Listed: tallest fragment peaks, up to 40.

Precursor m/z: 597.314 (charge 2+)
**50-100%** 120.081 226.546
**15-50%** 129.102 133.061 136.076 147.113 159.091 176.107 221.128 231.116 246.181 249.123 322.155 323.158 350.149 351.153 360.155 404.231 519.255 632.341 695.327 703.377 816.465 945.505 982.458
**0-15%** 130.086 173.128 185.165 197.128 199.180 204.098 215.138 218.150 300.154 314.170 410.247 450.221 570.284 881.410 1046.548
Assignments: [(120.081, "immonium F"), (221.128, "a2"), (231.116, "b2-H2O"), (129.102, "y1-H2O"), (703.377, "y6"), (147.113, "y1"), (945.505, "y8"), (816.465, "y7"), (404.231, "y3"), (519.255, "y4"), (360.155, "b3-H2O"), (249.123, "b2"), (159.091, "immonium W"), (632.341, "y5"), (218.150, "y2"), (130.086, "y1-NH3"), (1046.548, "y9"), (300.154, "internal-AID"), (314.170, "internal-ELA")]
Peptide matches:
  FTELAIDWAK - medium
  FTEIAIDWAK - very low
Precursor neutral mass: 1192.613 Da

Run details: The sample derives from Fervidobacterium pennivorans DSM 9078. The sample: strain: DSM 9078; genome: CP003260. Protease for the digest: trypsin. MS/MS acquired on Orbitrap Exploris 480.